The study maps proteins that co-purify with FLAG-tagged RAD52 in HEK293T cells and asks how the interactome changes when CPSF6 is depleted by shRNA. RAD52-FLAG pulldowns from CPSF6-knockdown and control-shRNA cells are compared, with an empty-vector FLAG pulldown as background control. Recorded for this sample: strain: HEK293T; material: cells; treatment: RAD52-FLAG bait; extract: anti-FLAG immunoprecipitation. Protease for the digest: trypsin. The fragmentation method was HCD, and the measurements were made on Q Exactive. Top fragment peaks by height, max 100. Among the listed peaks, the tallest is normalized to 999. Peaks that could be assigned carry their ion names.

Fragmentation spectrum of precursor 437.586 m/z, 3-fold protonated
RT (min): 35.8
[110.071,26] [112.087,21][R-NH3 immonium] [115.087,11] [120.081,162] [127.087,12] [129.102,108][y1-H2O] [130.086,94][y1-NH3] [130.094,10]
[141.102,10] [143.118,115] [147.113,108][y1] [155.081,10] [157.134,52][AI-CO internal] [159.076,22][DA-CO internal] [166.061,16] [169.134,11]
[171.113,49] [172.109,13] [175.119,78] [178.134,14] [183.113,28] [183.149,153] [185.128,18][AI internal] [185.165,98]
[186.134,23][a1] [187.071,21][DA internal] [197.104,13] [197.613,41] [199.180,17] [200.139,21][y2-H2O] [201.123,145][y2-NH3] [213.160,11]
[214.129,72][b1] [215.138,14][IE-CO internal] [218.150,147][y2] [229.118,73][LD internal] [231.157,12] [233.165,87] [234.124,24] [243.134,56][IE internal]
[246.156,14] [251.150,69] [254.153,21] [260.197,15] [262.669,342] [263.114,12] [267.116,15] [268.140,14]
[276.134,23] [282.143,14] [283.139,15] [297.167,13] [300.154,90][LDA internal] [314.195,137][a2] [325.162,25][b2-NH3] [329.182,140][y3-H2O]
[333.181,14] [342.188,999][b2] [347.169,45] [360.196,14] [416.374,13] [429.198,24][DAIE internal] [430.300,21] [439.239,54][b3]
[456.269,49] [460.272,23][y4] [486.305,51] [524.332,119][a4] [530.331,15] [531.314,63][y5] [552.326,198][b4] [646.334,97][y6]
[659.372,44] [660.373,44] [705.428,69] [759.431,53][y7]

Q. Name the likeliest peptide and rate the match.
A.
- [Carbamidomethyl]-RQPILDAIEAK: strong, 90%

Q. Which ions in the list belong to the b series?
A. b1, b2, b3 and b4.

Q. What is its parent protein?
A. Serine/threonine-protein kinase 4 (STK4, Q13043), residues 470 to 480.